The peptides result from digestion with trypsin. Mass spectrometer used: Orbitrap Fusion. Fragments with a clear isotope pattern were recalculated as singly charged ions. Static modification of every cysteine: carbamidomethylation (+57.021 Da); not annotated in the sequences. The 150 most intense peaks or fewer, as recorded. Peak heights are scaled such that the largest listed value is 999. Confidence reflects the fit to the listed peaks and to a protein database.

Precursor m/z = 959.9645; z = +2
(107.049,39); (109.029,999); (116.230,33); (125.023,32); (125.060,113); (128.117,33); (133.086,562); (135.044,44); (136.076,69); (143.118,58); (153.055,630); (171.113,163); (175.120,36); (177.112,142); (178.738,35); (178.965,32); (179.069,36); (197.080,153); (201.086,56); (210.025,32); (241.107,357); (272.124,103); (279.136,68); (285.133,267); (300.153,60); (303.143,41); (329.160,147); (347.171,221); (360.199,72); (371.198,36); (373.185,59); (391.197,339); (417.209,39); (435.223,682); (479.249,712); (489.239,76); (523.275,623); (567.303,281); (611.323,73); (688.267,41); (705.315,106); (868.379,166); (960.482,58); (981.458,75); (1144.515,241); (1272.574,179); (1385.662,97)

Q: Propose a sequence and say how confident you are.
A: VAEAYLQYLYSEEGQR
Estimated probability: 0.99

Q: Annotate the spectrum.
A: 175.120 = y1 +R, 360.199 = y3 +GQ, 489.239 = y4 +E, 705.315 = y6 +SE, 868.379 = y7 +Y, 981.458 = y8 +L, 1144.515 = y9 +Y, 1272.574 = y10 +Q, 1385.662 = y11 +L, 171.113 = b2 +VA, 300.153 = b3 +E, 371.198 = b4 +A, 143.118 = a2, 136.076 = Imm-Y

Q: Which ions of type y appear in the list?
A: y1, y3, y4, y6, y7, y8, y9, y10 and y11.